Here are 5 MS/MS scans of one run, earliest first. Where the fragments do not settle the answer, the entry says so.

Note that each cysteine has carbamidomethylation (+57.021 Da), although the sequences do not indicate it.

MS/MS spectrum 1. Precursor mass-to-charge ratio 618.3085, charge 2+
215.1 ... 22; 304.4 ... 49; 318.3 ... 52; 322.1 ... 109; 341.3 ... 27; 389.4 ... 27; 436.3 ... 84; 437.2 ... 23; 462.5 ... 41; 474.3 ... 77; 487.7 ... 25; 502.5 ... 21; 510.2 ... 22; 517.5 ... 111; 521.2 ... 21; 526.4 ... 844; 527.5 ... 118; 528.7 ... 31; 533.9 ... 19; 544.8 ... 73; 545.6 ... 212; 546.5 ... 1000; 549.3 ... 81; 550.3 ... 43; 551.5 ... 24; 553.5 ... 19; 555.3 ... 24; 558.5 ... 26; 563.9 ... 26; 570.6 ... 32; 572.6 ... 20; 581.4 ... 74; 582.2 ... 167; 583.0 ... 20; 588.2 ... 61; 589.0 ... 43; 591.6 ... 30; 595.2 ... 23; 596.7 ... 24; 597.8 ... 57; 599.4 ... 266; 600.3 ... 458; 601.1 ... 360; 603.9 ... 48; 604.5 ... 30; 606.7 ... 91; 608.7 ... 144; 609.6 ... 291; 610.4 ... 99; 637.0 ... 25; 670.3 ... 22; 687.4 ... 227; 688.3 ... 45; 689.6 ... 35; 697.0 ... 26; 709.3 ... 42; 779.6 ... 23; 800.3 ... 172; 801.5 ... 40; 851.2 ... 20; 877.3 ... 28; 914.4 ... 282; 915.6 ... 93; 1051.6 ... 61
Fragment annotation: {"341.3": "y2 +CR(+6)", "687.4": "y5 +CSV", "800.3": "y6 +I", "914.4": "y7 +N", "1051.6": "y8 +H", "526.4": "y8++", "322.1": "b3 +AIH", "436.3": "b4 +N", "549.3": "b5 +I", "709.3": "b6 +C", "510.2": "y4-NH3", "670.3": "y5-NH3", "517.5": "y8-H2O++", "877.3": "b8-H2O", "609.6": "prec-H2O++", "437.2": "b4 isotope", "688.3": "y5 isotope", "801.5": "y6 isotope", "915.6": "y7 isotope"}
Candidates, best first:
#1 AIHNICSVCR(+6) (confident)

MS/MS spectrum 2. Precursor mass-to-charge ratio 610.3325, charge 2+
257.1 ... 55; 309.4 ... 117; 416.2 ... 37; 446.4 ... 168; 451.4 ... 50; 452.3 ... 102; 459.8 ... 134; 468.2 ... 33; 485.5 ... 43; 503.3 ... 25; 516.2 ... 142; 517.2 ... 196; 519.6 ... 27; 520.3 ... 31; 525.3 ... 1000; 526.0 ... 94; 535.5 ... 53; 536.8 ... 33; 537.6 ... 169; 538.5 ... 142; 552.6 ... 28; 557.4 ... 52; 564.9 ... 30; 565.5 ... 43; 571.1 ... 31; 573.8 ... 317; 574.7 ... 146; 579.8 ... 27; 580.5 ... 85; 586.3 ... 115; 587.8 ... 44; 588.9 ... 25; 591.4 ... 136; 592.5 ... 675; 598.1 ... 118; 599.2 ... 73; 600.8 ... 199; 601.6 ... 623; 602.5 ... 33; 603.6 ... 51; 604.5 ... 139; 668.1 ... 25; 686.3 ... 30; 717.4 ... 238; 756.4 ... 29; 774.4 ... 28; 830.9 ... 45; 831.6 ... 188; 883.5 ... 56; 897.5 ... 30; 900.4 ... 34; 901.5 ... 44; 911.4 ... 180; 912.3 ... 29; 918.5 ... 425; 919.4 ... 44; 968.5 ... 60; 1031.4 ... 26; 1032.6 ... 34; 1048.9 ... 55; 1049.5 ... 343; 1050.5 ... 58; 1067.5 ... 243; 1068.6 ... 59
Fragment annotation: {"309.4": "y3 +GVK(+6)", "446.4": "y4 +H", "517.2": "y5 +A", "604.5": "y6 +S", "717.4": "y7 +L", "831.6": "y8 +N", "918.5": "y9 +S", "459.8": "y9++", "1049.5": "y10 +M", "525.3": "y10++", "503.3": "b5", "774.4": "b8 +LSA", "911.4": "b9 +H", "968.5": "b10 +G", "1067.5": "b11 +V", "586.3": "y6-H2O", "901.5": "y9-NH3", "1032.6": "y10-NH3", "516.2": "y10-H2O++", "686.3": "b7-NH3", "756.4": "b8-H2O", "601.6": "prec-H2O++", "912.3": "b9 isotope", "919.4": "y9 isotope", "1068.6": "b11 isotope"}
Candidates, best first:
#1 AVMSNLSAHGVK(+6) (confident)

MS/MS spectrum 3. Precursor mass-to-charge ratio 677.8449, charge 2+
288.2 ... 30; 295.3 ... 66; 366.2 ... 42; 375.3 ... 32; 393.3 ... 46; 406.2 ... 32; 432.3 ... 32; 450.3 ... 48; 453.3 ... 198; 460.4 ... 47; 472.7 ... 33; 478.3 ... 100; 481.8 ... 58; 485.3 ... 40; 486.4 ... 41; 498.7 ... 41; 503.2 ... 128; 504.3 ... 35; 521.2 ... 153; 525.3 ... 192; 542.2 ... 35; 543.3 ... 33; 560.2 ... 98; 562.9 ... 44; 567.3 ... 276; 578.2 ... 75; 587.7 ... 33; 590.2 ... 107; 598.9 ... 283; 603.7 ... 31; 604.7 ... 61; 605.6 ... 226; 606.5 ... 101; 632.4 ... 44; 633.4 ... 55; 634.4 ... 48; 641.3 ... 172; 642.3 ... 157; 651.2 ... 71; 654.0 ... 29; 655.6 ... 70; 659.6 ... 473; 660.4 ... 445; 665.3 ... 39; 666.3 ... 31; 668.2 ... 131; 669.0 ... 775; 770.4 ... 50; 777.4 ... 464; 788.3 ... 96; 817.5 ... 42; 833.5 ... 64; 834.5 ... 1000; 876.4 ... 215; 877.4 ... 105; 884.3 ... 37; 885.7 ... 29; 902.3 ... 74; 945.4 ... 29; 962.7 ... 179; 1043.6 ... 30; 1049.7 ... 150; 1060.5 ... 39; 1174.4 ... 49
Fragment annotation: {"295.3": "y2 +NR(+6)", "366.2": "y3 +A", "453.3": "y4 +S", "567.3": "y5 +N", "777.4": "y7 +PI", "834.5": "y8 +G", "962.7": "y9 +Q", "481.8": "y9++", "1049.7": "y10 +S", "525.3": "y10++", "598.9": "y11++ +F", "393.3": "b4", "521.2": "b5 +Q", "578.2": "b6 +G", "788.3": "b8 +PI", "902.3": "b9 +N", "1060.5": "b11 +SA", "1174.4": "b12 +N", "945.4": "y9-NH3", "288.2": "b3-H2O", "375.3": "b4-H2O", "503.2": "b5-H2O", "560.2": "b6-H2O", "770.4": "b8-H2O", "884.3": "b9-H2O", "1043.6": "b11-NH3", "669.0": "prec-H2O++"}
Candidates, best first:
#1 ASFSQGPINSANR(+6) (confident)

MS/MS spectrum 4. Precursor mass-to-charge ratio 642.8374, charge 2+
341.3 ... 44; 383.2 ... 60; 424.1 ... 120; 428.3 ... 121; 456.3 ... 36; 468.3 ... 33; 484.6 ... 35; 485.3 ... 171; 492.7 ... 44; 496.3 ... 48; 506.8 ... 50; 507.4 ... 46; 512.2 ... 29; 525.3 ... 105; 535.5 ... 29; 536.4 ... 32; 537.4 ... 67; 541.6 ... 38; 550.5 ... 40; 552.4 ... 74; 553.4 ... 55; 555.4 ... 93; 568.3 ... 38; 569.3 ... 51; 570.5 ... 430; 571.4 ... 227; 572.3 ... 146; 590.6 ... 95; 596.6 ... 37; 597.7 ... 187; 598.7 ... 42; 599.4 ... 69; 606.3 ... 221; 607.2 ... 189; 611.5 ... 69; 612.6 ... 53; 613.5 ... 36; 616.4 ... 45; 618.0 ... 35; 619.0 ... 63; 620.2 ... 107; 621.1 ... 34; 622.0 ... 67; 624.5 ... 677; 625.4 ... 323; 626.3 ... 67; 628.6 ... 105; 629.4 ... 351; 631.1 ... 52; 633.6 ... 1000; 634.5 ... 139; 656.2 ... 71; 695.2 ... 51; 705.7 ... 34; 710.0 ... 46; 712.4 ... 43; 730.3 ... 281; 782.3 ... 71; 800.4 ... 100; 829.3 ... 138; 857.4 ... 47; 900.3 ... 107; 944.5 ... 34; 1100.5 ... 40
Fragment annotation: {"341.3": "y2 +CR(+6)", "485.3": "y4 +GS", "629.4": "y6 +GS", "730.3": "y7 +T", "829.3": "y8 +V", "900.3": "y9 +A", "1100.5": "y11 +SI", "456.3": "b5", "555.4": "b6 +V", "800.4": "b9 +TGS", "857.4": "b10 +G", "944.5": "b11 +S", "468.3": "y4-NH3", "712.4": "y7-H2O", "537.4": "b6-H2O", "428.3": "y3 or a5", "633.6": "prec-H2O++"}
Candidates, best first:
#1 ALSIAVTGSGSCR(+6) (confident)

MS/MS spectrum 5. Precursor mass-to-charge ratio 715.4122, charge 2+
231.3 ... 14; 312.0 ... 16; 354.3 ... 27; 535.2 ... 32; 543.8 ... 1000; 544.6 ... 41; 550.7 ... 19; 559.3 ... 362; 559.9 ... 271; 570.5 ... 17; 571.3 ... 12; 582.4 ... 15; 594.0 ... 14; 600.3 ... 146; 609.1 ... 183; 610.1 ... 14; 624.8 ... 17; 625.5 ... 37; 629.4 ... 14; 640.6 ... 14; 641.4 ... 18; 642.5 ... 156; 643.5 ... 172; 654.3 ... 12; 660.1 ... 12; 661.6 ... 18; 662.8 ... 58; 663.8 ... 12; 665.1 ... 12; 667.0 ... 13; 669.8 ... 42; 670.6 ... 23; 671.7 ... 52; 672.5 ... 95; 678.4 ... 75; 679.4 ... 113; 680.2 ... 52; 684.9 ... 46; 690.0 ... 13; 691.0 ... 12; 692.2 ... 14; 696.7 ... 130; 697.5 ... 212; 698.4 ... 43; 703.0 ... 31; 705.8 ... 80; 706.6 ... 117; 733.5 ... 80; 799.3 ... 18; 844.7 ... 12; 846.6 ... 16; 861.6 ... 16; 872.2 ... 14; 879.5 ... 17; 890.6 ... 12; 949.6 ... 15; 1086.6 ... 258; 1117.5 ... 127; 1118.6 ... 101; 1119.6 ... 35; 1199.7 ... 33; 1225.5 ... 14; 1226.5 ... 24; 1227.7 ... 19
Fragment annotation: nothing assigned
Candidates, best first: no confident match

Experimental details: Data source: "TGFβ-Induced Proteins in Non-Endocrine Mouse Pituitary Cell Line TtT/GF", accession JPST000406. Source species: Mus musculus. Sample details: strain: TtT/GF; material: cultured cells; silac mix: vehicle (light) and SB431542 TGFβ receptor I inhibitor (heavy); fraction: fraction 23. Enzyme: trypsin. Run on LTQ Orbitrap. The fragment scans are low resolution (about ±0.5 m/z).